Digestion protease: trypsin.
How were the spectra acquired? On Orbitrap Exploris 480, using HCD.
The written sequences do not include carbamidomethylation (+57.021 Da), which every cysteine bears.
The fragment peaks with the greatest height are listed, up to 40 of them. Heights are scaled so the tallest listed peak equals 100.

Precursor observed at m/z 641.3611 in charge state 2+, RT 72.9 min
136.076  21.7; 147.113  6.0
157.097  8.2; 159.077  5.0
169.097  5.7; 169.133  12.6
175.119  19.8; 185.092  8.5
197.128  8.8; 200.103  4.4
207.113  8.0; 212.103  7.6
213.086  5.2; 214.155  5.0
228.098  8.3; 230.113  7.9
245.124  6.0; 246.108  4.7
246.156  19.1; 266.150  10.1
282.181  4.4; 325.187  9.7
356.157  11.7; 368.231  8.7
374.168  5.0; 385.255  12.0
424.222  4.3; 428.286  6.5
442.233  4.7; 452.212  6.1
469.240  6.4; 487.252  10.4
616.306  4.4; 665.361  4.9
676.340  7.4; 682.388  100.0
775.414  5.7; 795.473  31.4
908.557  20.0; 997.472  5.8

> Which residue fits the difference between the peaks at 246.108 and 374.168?
Delta = 128.060; match: glutamine (Q) (residue mass 128.059).

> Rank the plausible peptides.
1. SGTQLLPAEPIR (confident)

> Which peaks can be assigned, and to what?
159.077 (int GT); 169.097 (int PA); 175.119 (y1); 212.103 (int TQ-H2O); 228.098 (b3-H2O); 230.113 (int TQ); 246.108 (b3); 282.181 (int LPA); 356.157 (b4-H2O); 368.231 (y3-NH3); 374.168 (b4); 385.255 (y3); 469.240 (b5-H2O); 487.252 (b5); 665.361 (y6-NH3); 682.388 (y6); 795.473 (y7); 908.557 (y8)

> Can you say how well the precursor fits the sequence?
The deviation from the calculated m/z of 641.3617 is -0.9 ppm.

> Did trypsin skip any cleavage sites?
The peptide contains none.

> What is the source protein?
Lon protease (lon, Q1LM64), residues 2 to 13.

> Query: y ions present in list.
y1, y3, y6, y7 and y8.